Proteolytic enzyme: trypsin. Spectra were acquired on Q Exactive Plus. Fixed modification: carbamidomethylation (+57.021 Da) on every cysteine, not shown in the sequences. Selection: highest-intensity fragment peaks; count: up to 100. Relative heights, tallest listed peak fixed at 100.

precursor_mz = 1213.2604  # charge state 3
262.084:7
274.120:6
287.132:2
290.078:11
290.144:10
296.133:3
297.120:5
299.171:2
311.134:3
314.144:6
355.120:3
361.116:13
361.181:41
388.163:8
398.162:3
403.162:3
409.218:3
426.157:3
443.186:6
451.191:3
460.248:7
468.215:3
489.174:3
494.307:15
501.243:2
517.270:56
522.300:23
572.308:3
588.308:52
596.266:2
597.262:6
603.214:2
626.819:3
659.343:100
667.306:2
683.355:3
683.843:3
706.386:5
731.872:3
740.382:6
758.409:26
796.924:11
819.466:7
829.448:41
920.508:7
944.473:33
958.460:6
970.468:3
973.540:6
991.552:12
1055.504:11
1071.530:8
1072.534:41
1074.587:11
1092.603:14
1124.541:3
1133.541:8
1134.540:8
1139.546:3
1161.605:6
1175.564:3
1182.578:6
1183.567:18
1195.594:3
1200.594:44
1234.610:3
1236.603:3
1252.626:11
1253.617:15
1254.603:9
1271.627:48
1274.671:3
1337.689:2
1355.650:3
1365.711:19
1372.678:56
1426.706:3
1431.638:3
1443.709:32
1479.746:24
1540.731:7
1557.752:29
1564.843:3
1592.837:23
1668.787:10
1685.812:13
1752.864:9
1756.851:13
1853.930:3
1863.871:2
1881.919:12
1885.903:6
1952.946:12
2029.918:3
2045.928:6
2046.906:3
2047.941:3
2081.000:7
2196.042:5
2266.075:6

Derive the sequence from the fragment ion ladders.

At charge 3+, a precursor m/z of 1213.2604 gives a neutral mass of 3636.759 Da.

Start at 19.018 (water plus a proton) and follow the y series from the C-terminus:
y2 290.144: +271.126 = tentatively D + R, order unknown
y3 361.181: +71.037 = A
y4 460.248: +99.067 = V
y5 517.270: +57.022 = G
y6 588.308: +71.038 = A
y7 659.343: +71.035 = A
y8 758.409: +99.066 = V
y9 829.448: +71.039 = A
y10 944.473: +115.025 = D
y11 1072.534: +128.061 = Q
y12 1200.594: +128.060 = Q
y13 1271.627: +71.033 = A
y14 1372.678: +101.051 = T
y15 1443.709: +71.031 = A
y16 1557.752: +114.043 = N
y17 1685.812: +128.060 = Q
y18 1756.851: +71.039 = A
y19 1885.903: +129.052 = E
y20 2045.928: +160.025 = C(+57.02)
MH+ - last y ion: 1591.84 = an unread stretch

b series, read from the N-terminus, starting from a proton (1.007):
b(n) 522.300: +521.293 = an unread stretch
b(n) 706.386: +184.086 = tentatively P + S, order unknown
b(n) 819.466: +113.080 = L/I
b(n) 920.508: +101.042 = T
b(n) 991.552: +71.044 = A
b(n) 1092.603: +101.051 = T
b(n) 1252.626: +160.023 = C(+57.02)
b(n) 1365.711: +113.085 = L/I
b(n) 1479.746: +114.035 = N
b(n) 1592.837: +113.091 = L/I
b(n) 1752.864: +160.027 = C(+57.02)
b(n) 1881.919: +129.055 = E
b(n) 1952.946: +71.027 = A
b(n) 2081.000: +128.054 = Q
b(n) 2266.075: +185.075 = tentatively A + N, or G + Q, order unknown

From these steps alone: [521.293 Da][184.086 Da]LTATCLNLCEAQNATAQQDAVAAGVA[271.126 Da]. L stands for leucine or isoleucine, which have the same mass.

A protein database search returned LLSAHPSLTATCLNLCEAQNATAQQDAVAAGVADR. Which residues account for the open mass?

521.293 Da is LLSAH, whose residues add up to 521.296.
184.086 Da is PS, whose residues add up to 184.085.
271.126 Da is DR, whose residues add up to 271.128.
Total: 3636.762 Da calculated, 3636.759 Da from the precursor.

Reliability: secure
Interpreted peaks:
y7	659.343
y5	517.270
y14	1372.678
y6	588.308
y13	1271.627
y12	1200.594
y3	361.181
y11	1072.534
y9	829.448
y10	944.473
y15	1443.709
y16	1557.752
y8	758.409
b14	1479.746
b5	522.300
b15	1592.837
b13	1365.711
y12-NH3	1183.567
y13-H2O	1253.617
a5	494.307
b11	1092.603
y18	1756.851
int CEA	361.116
y17	1685.812
b17	1881.919
b10	991.552
b18	1952.946
int CE	290.078
y11-NH3	1055.504
b15++	796.924
b12	1252.626
b11-H2O	1074.587
y17-NH3	1668.787
y2	290.144
b16	1752.864
y13-NH3	1254.603
int CLN	388.163
b21++	1133.541
b8	819.466
y4	460.248
b19	2081.000
int TC	262.084
b9	920.508
y16-NH3	1540.731
int EAQN	443.186
b10-H2O	973.540
y12-H2O	1182.578
y20	2045.928
int AQN	314.144
int CL	274.120
b14++	740.382
y19	1885.903
b21	2266.075
b7	706.386
y14-NH3	1355.650
int SAH	296.133
int LCE	403.162
b12-H2O	1234.610
int CEAQ	489.174
b13++	683.355
b22-NH3++	1175.564
a15	1564.843
b14-NH3++	731.872
b12++	626.819
int LSAH	409.218
b21-H2O++	1124.541
int VAAG	299.171
int NAT	287.132
int CLNL	501.243